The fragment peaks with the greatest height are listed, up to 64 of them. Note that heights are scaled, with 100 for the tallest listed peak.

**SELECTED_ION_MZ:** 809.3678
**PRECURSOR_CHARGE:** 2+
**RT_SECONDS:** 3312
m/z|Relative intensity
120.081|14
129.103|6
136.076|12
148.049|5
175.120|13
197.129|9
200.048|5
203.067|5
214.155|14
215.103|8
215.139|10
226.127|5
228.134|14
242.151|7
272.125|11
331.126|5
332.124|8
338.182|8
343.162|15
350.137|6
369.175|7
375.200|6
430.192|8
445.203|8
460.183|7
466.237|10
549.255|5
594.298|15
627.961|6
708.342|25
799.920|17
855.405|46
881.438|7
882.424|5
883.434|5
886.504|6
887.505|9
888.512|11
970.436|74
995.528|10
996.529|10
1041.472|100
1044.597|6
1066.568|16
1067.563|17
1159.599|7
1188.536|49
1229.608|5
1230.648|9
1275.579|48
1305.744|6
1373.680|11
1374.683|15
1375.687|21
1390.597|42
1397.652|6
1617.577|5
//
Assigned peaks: 175.12 [y1] | 338.18 [y2] | 466.24 [y3] | 594.30 [y4] | 708.34 [y5] | 855.41 [y6] | 970.44 [y7] | 1041.47 [y8] | 1188.54 [y9] | 1275.58 [y10] | 1390.60 [y11] | 228.13 [b3] | 343.16 [b4] | 430.19 [b5] | 203.07 [internal-DS] | 215.10 [internal-VD] | 272.13 [internal-GVD] | 332.12 [internal-DSF-H2O] | 350.14 [internal-DSF] | 120.08 [F immonium] | 136.08 [Y immonium]
Proposed peptide: AGVDSFADFNQQYR (high)
Mods: none; Calculated monoisotopic mass: 1616.7219 Da; Precursor error: -0.5 ppm; Explained intensity: 63%; Cleavages seen: 11 of 13; Source protein: DNA, SC005 (AO090005000254, Q2USX2); Location: 334-347; Organism: Aspergillus oryzae

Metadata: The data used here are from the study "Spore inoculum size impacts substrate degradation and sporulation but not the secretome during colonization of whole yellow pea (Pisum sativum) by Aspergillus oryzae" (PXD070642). Organisms in this study: Lathyrus oleraceus and Aspergillus oryzae RIB40. Conditions of this sample: material: aqueous extract of colonized pea; time: 7 days; medium: whole yellow pea (solid-state fermentation). Proteins were cut into peptides with trypsin. The data come from Orbitrap Exploris 480.